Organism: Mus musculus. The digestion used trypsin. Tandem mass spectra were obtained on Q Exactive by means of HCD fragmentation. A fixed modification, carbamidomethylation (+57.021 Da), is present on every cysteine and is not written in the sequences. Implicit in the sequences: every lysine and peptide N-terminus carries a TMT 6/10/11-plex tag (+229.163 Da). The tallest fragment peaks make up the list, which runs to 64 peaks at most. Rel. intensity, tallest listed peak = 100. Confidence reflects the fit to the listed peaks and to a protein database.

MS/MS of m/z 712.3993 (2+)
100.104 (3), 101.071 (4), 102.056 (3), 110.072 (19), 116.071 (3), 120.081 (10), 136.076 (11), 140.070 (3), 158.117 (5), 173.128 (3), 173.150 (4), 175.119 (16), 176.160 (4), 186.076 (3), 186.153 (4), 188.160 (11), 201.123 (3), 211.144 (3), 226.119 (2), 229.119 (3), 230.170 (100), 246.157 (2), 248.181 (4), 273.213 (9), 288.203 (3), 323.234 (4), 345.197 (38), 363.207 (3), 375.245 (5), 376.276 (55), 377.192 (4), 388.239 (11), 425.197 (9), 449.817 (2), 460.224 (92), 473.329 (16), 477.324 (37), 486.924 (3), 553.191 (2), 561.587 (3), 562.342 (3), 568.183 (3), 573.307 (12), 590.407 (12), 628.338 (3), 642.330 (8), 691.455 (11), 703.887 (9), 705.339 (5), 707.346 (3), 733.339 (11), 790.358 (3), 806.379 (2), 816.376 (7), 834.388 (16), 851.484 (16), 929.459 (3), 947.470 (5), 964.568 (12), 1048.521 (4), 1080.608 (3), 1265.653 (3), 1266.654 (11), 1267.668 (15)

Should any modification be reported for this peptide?
No modification to report.

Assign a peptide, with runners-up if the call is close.
DDICTITK [high, 99%]

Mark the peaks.
201.123: int(DI-CO)
229.119: int(DI)
230.170: intact tag
345.197: b(1)
376.276: y(1)
460.224: b(2)
477.324: y(2)
573.307: b(3)
590.407: y(3)
691.455: y(4)
703.887: parent-NH3++
705.339: a(4)
733.339: b(4)
816.376: b(5)-H2O
834.388: b(5)
851.484: y(5)
929.459: b(6)-H2O
947.470: b(6)
964.568: y(6)
1048.521: b(7)

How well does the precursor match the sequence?
The error is +3.3 ppm, given a calculated m/z of 712.3970.

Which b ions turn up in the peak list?
b1, b2, b3, b4, b5, b6 and b7.

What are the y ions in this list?
y1, y2, y3, y4, y5 and y6.